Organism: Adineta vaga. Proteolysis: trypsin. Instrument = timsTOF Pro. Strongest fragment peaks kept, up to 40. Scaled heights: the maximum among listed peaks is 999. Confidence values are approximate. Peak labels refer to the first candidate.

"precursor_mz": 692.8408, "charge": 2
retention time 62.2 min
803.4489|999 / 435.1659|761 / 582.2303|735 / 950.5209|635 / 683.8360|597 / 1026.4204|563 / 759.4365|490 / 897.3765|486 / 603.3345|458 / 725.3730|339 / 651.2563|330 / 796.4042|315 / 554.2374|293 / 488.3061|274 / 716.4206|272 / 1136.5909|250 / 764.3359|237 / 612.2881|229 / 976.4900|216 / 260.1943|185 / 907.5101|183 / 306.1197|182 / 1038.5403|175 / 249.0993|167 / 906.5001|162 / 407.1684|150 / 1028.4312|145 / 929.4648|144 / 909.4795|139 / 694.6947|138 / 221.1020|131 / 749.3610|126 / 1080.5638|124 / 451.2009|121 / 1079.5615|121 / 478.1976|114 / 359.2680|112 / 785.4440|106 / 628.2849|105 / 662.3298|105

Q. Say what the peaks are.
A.
260.19 → y2
359.27 → y3
488.31 → y4
603.33 → y5
716.42 → y6
803.45 → y7
950.52 → y8
1079.56 → y9
1136.59 → y10
249.10 → b2
306.12 → b3
435.17 → b4
582.23 → b5
897.38 → b8
1026.42 → b9
785.44 → y7-H2O
651.26 → b6-H2O
764.34 → b7-H2O
554.24 → b10-H2O²⁺
221.10 → a2
407.17 → a4
683.84 → precursor-H2O²⁺
1080.56 → y9+i

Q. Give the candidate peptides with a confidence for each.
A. [Gln->pyro-Glu]-QHGEFSIDEVIK
Estimated probability: 0.99
Not ruled out: none found

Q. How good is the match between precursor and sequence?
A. The error is 0.0 ppm, given a calculated m/z of 692.8408.

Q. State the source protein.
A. threonine--tRNA ligase (XAT740_LOCUS24591, A0A814XQF4, Adineta ricciae), residues 1305 to 1316 (other genes whose proteins hold it: 2).

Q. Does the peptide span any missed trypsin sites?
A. Count: 0.

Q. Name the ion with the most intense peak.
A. m/z 803.4489 represents y7, namely the last 7 residues (SIDEVIK), charge 1+.